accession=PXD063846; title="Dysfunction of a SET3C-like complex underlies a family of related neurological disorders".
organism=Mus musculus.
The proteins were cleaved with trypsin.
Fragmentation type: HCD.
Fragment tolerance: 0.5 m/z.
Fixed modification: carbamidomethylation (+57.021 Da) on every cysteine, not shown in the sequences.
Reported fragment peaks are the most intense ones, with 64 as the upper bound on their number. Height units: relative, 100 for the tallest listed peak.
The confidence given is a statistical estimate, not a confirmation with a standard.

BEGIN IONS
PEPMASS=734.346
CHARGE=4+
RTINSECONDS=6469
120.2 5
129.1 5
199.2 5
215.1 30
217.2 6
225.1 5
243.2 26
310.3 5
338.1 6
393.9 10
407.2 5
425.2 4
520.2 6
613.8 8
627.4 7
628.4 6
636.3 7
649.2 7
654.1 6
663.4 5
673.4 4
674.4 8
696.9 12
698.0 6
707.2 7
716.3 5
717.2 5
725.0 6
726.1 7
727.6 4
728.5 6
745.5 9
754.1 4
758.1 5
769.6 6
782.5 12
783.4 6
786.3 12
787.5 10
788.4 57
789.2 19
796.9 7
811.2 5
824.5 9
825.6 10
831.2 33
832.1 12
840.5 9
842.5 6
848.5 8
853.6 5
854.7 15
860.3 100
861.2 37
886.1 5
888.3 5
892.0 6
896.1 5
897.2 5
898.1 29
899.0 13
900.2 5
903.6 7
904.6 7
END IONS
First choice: ELISEGADVNVKDFAGW(+31.99)TALHEACNR
ID confidence: 80%
Other possibilities: something else [20%]
Precursor neutral mass: 2933.355 Da
Marked peaks: 860.3 = y23+++, 788.4 = y21+++, 831.2 = y22+++ or y14-H2O++, 215.1 = a2, 898.1 = y24+++, 243.2 = b2, 782.5 = y21-H2O+++ or y13++, 786.3 = y6, 393.9 = y6++, 840.5 = y14++, 649.2 = y5, 904.6 = y15++, 520.2 = y4, 338.1 = b3-H2O, 120.2 = F immonium, 425.2 = b4-H2O